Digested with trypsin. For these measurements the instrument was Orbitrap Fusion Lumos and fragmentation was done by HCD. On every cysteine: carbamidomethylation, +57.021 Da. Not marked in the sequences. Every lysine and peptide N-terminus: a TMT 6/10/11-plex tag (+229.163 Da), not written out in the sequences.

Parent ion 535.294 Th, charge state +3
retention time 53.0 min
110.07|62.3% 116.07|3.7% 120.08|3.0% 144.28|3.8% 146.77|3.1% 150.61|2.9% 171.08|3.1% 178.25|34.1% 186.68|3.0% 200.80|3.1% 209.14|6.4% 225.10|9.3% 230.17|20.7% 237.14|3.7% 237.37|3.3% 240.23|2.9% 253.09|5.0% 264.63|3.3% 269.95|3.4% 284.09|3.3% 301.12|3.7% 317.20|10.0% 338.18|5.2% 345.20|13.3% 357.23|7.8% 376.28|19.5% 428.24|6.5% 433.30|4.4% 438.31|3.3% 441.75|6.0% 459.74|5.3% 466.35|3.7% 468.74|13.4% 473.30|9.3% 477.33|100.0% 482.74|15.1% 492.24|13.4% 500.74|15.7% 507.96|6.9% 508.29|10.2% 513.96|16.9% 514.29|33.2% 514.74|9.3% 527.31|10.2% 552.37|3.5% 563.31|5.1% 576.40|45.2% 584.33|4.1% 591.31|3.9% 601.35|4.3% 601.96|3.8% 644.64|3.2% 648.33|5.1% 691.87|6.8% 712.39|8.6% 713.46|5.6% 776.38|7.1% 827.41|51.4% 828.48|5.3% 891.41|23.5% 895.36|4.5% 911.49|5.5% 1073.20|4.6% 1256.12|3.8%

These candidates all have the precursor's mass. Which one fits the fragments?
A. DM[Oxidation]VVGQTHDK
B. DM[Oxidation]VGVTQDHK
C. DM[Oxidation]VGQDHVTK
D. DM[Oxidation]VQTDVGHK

Choose C, DM[Oxidation]VGQDHVTK.

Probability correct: 0.99
Peak identities:
110.07 → H immonium
209.14 → int HV-CO
225.10 → int DH-CO
230.17 → whole tag
237.14 → int HV
253.09 → int DH
301.12 → int GQD
317.20 → a1
338.18 → int HVT
345.20 → b1
357.23 → y4²⁺
376.28 → y1
428.24 → b2-CH4SO
477.33 → y2
492.24 → b2
513.96 → precursor-CH4SO³⁺
514.74 → b7²⁺
527.31 → b3-CH4SO
563.31 → a3
576.40 → y3
584.33 → b4-CH4SO
591.31 → b3
648.33 → b4
712.39 → b5-CH4SO
713.46 → y4
776.38 → b5
827.41 → b6-CH4SO
828.48 → y5
891.41 → b6